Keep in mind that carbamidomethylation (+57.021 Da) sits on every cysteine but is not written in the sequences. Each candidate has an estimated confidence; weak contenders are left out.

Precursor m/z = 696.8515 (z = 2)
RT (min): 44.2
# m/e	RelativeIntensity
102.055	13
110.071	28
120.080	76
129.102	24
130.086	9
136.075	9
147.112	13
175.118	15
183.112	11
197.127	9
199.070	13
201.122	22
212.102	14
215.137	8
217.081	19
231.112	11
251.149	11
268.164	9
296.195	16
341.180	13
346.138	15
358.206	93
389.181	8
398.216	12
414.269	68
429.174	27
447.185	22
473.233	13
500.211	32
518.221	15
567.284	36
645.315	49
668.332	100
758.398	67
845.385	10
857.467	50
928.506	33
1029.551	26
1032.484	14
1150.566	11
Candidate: ESFTAVITADPNK
Reliability: almost certain
Elemental formula: C61H97N15O22
Theoretical neutral mass: 1391.6933 Da
Mass error: -3.5 ppm
Explained intensity: 57%
Backbone bonds with an ion: 9 of 12
Precursor neutral mass: 1391.688 Da
Order not shown by the fragments: E1-S2, T8-A9, P11-N12
Fragment assignments:
147.112: y(1)
358.206: y(3)
473.233: y(4)
645.315: y(6)
758.398: y(7)
857.467: y(8)
928.506: y(9)
1029.551: y(10)
217.081: b(2)
129.102: y(1)-H2O
130.086: y(1)-NH3
341.180: y(3)-NH3
199.070: b(2)-H2O
346.138: b(3)-H2O
447.185: b(4)-H2O
518.221: b(5)-H2O
102.055: a(1)
197.127: int IT-H2O
212.102: int PN
215.137: int IT
120.080: imm(F)

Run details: The specimen is from Actinia fragacea. Experimental condition: extract: SDT buffer protein extract, trypsin digest. Peptides were generated by digestion with trypsin. The peptides were measured on Q Exactive HF.